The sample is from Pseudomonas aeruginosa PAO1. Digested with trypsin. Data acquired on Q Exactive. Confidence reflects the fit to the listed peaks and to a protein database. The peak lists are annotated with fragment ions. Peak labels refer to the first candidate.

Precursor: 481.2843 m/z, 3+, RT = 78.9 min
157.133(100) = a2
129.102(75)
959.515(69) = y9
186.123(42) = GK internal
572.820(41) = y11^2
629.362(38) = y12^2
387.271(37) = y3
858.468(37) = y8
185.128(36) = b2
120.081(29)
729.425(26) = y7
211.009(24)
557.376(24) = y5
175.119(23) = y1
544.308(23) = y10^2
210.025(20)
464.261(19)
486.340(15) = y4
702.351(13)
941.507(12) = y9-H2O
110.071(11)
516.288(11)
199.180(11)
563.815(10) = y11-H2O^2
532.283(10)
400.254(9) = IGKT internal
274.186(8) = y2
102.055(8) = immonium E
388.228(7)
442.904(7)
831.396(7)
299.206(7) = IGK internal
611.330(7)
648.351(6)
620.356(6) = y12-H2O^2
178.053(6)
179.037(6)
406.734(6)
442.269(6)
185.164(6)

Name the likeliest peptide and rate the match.
ALIGKTEGDAVLVR (0.99)